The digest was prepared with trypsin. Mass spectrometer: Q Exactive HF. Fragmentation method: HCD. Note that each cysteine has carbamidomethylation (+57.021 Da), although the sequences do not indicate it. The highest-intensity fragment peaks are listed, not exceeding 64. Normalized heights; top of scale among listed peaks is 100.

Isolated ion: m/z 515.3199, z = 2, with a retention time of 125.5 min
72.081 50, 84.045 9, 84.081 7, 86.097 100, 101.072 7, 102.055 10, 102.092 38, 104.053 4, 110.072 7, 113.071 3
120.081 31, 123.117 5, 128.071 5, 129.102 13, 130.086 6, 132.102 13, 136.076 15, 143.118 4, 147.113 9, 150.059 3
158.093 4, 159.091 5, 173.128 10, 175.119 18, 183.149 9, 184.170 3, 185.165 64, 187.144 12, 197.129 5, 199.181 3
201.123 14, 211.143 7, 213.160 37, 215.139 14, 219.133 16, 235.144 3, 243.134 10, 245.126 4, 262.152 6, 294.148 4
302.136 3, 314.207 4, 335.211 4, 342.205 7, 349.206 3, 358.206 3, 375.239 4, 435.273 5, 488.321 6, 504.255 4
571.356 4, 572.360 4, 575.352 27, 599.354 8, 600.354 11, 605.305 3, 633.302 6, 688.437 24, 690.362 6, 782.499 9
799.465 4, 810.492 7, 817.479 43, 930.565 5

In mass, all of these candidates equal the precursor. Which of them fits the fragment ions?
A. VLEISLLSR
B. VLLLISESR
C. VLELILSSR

(A)

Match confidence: 99%
What each peak is: L/I immonium at 86.097, a2 at 185.165, V immonium at 72.081, y7 at 817.479, b2 at 213.160, y5 at 575.352, y6 at 688.437, y1 at 175.119, IS internal at 201.123, LE-CO internal at 215.139, LE internal at 243.134, E immonium at 102.055, IS-CO internal at 173.128, E-H2O immonium at 84.045, b3 at 342.205, y2 at 262.152, y4 at 488.321, y8 at 930.565, y3 at 375.239, y2-NH3 at 245.126, y1-NH3 at 158.093, a3 at 314.207, y7-H2O at 799.465, y3-NH3 at 358.206